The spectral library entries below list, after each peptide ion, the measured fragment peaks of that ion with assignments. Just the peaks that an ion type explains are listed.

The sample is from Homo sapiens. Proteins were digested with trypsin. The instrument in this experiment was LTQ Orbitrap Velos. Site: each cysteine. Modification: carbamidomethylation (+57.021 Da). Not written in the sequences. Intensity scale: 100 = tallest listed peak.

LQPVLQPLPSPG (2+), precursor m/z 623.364
- mz: 86.097, int: 41 <L/I immonium>
- mz: 101.071, int: 6 <Q immonium>
- mz: 157.097, int: 8 <int PS-CO>
- mz: 167.082, int: 3 <int PS-H2O>
- mz: 169.133, int: 17 <int PV-CO>
- mz: 173.092, int: 100 <y(2)>
- mz: 183.149, int: 5 <int PL-CO>
- mz: 185.092, int: 7 <int PS>
- mz: 197.128, int: 24 <int PV>
- mz: 211.144, int: 8 <int PL>
- mz: 213.160, int: 1 <int VL>
- mz: 214.155, int: 3 <a(2)>
- mz: 225.123, int: 6 <b(2)-NH3>
- mz: 242.150, int: 23 <b(2)>
- mz: 260.124, int: 7 <y(3)>
- mz: 310.212, int: 12 <int PVL>
- mz: 321.190, int: 1 <b(3)-H2O>
- mz: 322.176, int: 1 <b(3)-NH3>
- mz: 339.165, int: 4 <y(4)-H2O>
- mz: 339.203, int: 5 <b(3)>
- mz: 357.176, int: 15 <y(4)>
- mz: 395.229, int: 3 <int PLPS>
- mz: 410.274, int: 3 <a(4)>
- mz: 420.258, int: 1 <b(4)-H2O>
- mz: 438.270, int: 19 <b(4)>
- mz: 452.286, int: 2 <int LQPL>
- mz: 535.323, int: 3 <int PVLQP>
- mz: 549.304, int: 1 <y(6)-H2O>
- mz: 551.355, int: 4 <b(5)>
- mz: 567.315, int: 1 <y(6)>
- mz: 648.406, int: 3 <int PVLQPL>
- mz: 677.363, int: 1 <y(7)-H2O>
- mz: 679.410, int: 3 <b(6)>
Confidence: confident, 99%